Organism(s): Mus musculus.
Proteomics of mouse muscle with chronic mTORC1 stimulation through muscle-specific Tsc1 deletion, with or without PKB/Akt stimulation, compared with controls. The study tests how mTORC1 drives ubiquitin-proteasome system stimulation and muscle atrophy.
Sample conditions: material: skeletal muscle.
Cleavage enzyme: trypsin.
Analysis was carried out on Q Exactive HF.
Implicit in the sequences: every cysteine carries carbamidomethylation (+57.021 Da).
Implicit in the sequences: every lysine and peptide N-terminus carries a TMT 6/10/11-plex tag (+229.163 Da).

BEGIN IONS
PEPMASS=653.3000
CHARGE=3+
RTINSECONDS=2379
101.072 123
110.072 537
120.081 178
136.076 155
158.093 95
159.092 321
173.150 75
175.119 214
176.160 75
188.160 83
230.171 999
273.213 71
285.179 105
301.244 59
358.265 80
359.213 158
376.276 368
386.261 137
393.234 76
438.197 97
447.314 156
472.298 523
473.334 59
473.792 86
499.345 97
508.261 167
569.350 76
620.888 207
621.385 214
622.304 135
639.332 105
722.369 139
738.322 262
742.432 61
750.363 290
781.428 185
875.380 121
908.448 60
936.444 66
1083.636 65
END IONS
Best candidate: YDNQWFHGCTSTGR - confident, 99%
Calculated monoisotopic mass: 1956.8740 Da | Intensity explained: 57% | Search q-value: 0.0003 | Protein: C-type mannose receptor 2 (Mrc2, Q64449) | Residues: 192-205 | Species: Mus musculus
Explained peaks: 230.171 whole tag; 110.072 immonium H; 159.092 immonium W; 750.363 b4; 738.322 y7; 175.119 y1; 120.081 immonium F; 508.261 b2; 136.076 immonium Y; 722.369 a4; 622.304 b3; 101.072 immonium Q; 875.380 y8; 438.197 y8^2+; 158.093 y1-NH3; 393.234 b1; 936.444 b5; 908.448 a5